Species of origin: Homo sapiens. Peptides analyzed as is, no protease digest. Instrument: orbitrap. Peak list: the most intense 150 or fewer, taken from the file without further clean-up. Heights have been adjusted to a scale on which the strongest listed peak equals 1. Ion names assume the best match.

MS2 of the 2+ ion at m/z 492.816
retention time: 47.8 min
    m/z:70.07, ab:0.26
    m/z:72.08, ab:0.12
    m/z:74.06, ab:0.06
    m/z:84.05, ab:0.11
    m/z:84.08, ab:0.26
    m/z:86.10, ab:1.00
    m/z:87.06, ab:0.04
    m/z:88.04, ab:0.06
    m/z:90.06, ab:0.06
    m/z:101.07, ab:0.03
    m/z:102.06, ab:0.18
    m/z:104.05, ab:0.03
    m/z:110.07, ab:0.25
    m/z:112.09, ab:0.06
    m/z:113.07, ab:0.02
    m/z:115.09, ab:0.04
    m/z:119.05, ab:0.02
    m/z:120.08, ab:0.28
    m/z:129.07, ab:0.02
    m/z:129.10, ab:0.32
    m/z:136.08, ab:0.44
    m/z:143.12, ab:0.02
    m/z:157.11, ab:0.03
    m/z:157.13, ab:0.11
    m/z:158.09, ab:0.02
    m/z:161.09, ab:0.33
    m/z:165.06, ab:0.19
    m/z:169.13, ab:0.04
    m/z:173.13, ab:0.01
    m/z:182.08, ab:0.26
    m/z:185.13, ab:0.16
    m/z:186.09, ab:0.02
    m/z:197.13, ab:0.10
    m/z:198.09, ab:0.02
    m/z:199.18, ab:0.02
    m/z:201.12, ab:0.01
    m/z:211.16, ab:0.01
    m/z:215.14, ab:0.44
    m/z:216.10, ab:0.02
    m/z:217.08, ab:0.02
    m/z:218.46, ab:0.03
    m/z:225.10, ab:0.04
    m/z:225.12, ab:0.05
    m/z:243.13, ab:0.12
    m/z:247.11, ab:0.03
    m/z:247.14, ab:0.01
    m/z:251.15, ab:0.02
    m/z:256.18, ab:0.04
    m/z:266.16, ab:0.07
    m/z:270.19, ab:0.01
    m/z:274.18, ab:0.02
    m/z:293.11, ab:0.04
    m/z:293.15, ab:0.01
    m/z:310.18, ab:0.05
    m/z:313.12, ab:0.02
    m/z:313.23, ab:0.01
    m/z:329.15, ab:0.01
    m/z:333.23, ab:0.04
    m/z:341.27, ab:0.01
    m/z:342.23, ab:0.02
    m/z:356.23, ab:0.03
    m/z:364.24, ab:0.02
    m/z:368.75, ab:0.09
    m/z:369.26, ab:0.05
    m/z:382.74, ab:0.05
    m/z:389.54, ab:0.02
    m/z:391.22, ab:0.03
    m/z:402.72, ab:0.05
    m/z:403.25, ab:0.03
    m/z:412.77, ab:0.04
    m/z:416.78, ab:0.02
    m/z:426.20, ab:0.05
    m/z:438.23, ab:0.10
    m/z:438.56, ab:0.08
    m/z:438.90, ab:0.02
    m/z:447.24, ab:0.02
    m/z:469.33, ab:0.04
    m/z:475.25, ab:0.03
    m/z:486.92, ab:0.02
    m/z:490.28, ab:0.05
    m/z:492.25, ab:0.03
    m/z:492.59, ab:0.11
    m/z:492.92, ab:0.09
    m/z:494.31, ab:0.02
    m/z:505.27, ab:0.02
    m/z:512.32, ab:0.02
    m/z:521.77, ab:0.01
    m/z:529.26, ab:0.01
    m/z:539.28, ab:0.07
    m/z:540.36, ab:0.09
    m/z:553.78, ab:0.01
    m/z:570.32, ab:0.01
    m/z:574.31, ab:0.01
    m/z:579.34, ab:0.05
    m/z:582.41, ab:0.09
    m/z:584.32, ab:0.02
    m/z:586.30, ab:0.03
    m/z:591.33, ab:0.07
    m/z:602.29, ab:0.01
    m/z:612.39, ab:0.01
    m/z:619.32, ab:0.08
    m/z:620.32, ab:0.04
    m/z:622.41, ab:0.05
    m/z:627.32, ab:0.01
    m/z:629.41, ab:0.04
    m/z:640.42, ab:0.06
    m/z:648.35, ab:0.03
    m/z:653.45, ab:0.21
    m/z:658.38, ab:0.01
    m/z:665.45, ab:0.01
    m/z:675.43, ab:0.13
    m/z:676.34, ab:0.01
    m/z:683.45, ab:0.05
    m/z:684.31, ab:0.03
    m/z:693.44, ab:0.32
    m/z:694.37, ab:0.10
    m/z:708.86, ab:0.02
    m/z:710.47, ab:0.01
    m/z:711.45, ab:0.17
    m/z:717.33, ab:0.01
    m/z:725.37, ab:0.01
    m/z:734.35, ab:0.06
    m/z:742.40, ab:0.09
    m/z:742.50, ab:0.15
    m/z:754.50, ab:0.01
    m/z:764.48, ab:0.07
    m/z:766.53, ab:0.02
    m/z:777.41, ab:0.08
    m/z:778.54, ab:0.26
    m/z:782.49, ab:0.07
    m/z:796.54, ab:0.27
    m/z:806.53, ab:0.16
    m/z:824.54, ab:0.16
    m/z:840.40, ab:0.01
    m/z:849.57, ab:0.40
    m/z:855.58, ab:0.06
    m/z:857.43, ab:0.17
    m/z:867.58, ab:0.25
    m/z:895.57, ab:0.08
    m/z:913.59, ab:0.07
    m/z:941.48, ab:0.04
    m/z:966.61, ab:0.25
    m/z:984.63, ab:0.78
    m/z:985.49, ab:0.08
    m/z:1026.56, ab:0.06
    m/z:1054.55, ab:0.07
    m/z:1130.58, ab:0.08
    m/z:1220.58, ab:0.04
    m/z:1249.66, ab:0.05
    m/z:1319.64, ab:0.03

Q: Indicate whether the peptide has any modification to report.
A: None to report.

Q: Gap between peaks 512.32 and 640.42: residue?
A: A difference of 128.10 is observed; it matches lysine (K), residue mass 128.09.

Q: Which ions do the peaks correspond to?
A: 90.06 = y1, 161.09 = y2, 274.18 = y3, 629.41 = y6, 742.50 = y7, 855.58 = y8, 243.13 = b2, 512.32 = b4, 640.42 = b5, 711.45 = b6, 356.23 = b6++, 824.54 = b7, 412.77 = b7++, 895.57 = b8, 225.12 = b2-H2O, 622.41 = b5-H2O, 693.44 = b6-H2O, 806.53 = b7-H2O, 102.06 = a1, 215.14 = a2, 796.54 = a7, 867.58 = a8, 984.63 = p, 313.23 = KAL internal, 469.33 = LRKA internal, 84.05 = imm E-H2O, 84.08 = imm K-NH3, 86.10 = imm L/I, 112.09 = imm R-NH3

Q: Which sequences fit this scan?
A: ELLRKALAA (0.99)
Probably mixed in: RVFSEDRTRFY (3+), giving 182.08 = y1, 256.18 = b2, 329.15 = y2, 403.25 = b3, 490.28 = b4, 586.30 = y4, 619.32 = b5, 734.35 = b6, 742.40 = y5, 857.43 = y6, 1220.58 = y9, 1319.64 = y10